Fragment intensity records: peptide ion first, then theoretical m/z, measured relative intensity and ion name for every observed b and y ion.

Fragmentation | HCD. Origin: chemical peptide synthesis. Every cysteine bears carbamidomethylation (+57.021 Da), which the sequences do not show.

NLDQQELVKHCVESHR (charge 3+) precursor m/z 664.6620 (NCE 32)
175.12 18 y1
228.13 31 b2
343.16 8 b3
394.18 2 y6++
399.21 12 y3
462.71 23 y7++
526.76 15 y8++
528.25 11 y4
576.29 10 y9++
627.32 15 y5
632.83 16 y10++
697.35 22 y11++
761.38 19 y12++
787.35 30 y6
825.41 25 y13++
882.93 100 y14++
924.41 42 y7
939.47 4 y15++
940.47 3 b8
1052.51 24 y8
1151.57 8 y9
1264.66 4 y10

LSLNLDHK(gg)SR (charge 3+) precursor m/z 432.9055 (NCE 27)
175.12 2 y1
201.12 13 b2
262.15 5 y2
321.18 4 y4++
378.69 3 y5++
428.25 1 b4
435.23 8 y6++
492.25 33 y7++
504.29 8 y3
548.80 47 y8++
592.31 100 y9++
641.35 14 y4
756.37 17 y5
869.46 8 y6
983.50 8 y7

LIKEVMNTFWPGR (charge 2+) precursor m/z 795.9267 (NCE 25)
227.18 5 b2
329.19 58 y3
355.27 5 b3
484.31 16 b4
515.27 21 y4
583.38 16 b5
662.34 11 y5
682.84 100 y11++
714.42 5 b6
739.38 11 y12++
763.39 11 y6
877.43 21 y7
1008.47 32 y8
1076.58 5 b9
1107.54 21 y9
1236.58 32 y10
1262.66 21 b10
1364.68 5 y11